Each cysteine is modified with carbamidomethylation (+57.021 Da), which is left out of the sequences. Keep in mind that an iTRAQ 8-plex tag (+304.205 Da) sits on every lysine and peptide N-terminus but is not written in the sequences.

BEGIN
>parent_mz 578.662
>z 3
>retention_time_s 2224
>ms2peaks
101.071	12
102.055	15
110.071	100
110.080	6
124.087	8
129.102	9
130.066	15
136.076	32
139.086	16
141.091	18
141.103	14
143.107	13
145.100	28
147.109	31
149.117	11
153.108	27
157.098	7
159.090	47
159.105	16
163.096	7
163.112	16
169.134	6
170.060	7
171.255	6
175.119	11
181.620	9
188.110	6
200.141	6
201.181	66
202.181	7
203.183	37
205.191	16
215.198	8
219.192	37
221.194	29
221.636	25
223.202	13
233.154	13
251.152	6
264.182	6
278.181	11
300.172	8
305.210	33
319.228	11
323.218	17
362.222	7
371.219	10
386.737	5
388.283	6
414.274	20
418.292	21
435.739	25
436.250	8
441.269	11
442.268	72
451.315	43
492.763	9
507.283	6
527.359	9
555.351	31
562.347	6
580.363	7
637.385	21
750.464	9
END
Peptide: HLWENLGEK
Reliability: confident
Modified residues: only the fixed ones; Molecular formula: C65[13C]14H124N20[15N]2O21; Explained intensity: 43%; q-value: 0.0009; Residues whose order the peaks leave open: none
Peak assignments: 102.055 -> Imm-E | 110.071 -> Imm-H | 159.090 -> Imm-W | 221.636 -> b1++ | 278.181 -> b2++ | 305.210 -> tag ion | 362.222 -> b3-H2O++ | 371.219 -> b3++ | 414.274 -> a1+ | 435.739 -> b4++ | 442.268 -> b1+ | 451.315 -> y1+ | 492.763 -> b5++ | 527.359 -> a2+ | 555.351 -> b2+ | 562.347 -> y2-H2O+ | 580.363 -> y2+ | 637.385 -> y3+ | 750.464 -> y4+

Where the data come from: The sample derives from Capra hircus. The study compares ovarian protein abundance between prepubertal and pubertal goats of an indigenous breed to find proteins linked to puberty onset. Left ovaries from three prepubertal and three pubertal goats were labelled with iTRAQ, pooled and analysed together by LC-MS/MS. Recorded for this sample: strain: Anhui white goat; material: ovary; itraq mix: prepubertal and pubertal ovaries. The digesting enzyme was trypsin. Instrument: Q Exactive HF.